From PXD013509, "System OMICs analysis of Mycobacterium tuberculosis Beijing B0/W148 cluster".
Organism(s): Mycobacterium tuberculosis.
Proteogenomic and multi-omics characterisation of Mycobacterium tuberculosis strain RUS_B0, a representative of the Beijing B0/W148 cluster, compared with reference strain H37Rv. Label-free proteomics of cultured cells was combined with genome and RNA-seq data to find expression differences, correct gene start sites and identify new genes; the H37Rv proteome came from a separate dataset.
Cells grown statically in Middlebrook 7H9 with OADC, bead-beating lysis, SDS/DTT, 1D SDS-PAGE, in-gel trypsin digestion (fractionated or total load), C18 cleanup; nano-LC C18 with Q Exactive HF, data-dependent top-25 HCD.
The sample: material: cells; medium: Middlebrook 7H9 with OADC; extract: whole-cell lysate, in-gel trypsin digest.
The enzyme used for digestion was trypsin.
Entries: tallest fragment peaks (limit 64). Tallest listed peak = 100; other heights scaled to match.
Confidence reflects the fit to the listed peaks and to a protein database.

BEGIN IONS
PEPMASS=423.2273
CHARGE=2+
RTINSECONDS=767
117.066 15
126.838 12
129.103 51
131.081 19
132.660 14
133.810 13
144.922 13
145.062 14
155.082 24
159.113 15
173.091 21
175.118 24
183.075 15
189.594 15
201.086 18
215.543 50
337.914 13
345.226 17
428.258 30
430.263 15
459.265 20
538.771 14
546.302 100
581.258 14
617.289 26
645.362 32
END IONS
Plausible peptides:
* EAVSNAVR, firm
Mods: none | Theoretical neutral mass: 844.4403 Da | Explained intensity: 40% | Cleavages seen: 5 of 7 | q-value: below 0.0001 | Residues the ladder does not order: E1-A2, A6-V7
Assignments:
m/z 175.12: y1
m/z 345.23: y3
m/z 459.27: y4
m/z 546.30: y5
m/z 645.36: y6
m/z 201.09: b2
m/z 183.08: b2-H2O
m/z 173.09: a2